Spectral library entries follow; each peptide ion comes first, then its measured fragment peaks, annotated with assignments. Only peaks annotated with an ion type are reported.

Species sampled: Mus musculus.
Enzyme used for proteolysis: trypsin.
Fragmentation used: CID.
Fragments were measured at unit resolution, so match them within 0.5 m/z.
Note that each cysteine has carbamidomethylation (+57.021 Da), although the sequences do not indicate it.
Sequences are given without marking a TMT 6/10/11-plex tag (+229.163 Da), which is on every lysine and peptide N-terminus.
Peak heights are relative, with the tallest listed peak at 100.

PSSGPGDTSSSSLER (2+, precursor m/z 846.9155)
414.31 8 b2
473.20 4 a3
501.23 8 b3
558.31 13 b4
591.23 3 y5
712.47 4 b6
827.29 100 b7
837.87 60 precursor-H2O^2+
866.28 97 y8
867.29 9 y8 M+1
928.34 6 b8
963.53 4 y9-H2O
1102.36 3 b10
1135.46 16 y11
1192.55 17 y12
1389.51 3 b13
1518.71 23 b14
1519.83 4 b14 M+1
Est. probability: 99%

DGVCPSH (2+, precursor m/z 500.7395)
156.10 20 y1
243.19 5 y2
322.20 5 y3-H2O
340.23 31 y3
345.27 9 b1
402.28 5 b2
473.31 12 a3
491.85 100 precursor-H2O^2+
656.20 7 y6
661.30 69 b4
827.43 9 b6-H2O
845.27 76 b6
846.39 9 b6 M+1
Est. probability: 90%

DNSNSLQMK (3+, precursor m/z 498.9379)
254.22 7 y2^2+
318.06 48 y3^2+
374.22 16 b5^2+
376.20 48 y1
421.72 100 b6-H2O^2+
430.75 67 b6^2+
507.31 63 y2
508.51 6 y2 M+1
560.55 11 b8^2+
618.28 6 y3-NH3
635.23 46 y3
660.15 7 b4
747.07 13 b5
748.10 8 b5 M+1
Est. probability: 98%

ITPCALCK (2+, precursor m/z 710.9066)
315.28 12 a1
343.25 33 b1
376.19 12 y1
416.23 6 a2
444.20 55 b2
536.21 13 y2
632.25 6 y3-NH3
649.29 13 y3
702.02 48 precursor-H2O^2+
772.28 8 b5
977.43 100 y6
1078.39 57 y7
1079.47 8 y7 M+1
Est. probability: 99%

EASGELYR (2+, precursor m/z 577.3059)
175.16 12 y1
331.18 10 a1
338.22 5 y2
359.24 25 b1
430.23 11 b2
434.16 6 y3-NH3
451.21 69 y3
452.12 6 y3 M+1
517.26 18 b3
568.38 90 precursor-H2O^2+
637.23 18 y5
703.20 100 b5
704.17 12 b5 M+1
724.25 12 y6
795.23 42 y7
796.20 5 y7 M+1
816.34 79 b6
817.44 7 b6 M+1
951.47 8 a7
979.56 54 b7
Est. probability: 99%